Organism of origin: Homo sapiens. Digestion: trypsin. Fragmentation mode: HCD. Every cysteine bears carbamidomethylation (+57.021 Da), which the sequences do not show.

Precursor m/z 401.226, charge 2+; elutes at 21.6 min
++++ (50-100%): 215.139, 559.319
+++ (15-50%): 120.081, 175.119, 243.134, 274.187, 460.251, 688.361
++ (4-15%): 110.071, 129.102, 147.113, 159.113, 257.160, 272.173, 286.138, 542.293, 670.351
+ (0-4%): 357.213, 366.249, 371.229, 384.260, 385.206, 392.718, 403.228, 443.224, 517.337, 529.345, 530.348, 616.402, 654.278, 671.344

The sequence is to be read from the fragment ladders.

Neutral precursor mass: 800.437 Da, from m/z 401.226 at charge 2+.

From the C-terminus, the y series, with water plus one proton (19.018) as its origin:
y1 175.119: +156.101 = R
y2 274.187: +99.068 = V
y3 403.228: +129.041 = E
y4 460.251: +57.023 = G
y5 559.319: +99.068 = V
y6 688.361: +129.042 = E
From: last y ion; to: whole peptide (MH+); difference: 113.08 = L/I

Result: LEVGEVR, 800.439 Da (calculated). Note that the steps do not separate L from I.

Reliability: confident
Fragment assignments:
559.319 → y5
215.139 → a2
688.361 → y6
175.119 → y1
460.251 → y4
243.134 → b2
274.187 → y2
670.351 → y6-18
257.160 → y2-17
286.138 → internal EVG
542.293 → y5-17
443.224 → y4-17
403.228 → y3
385.206 → internal VGEV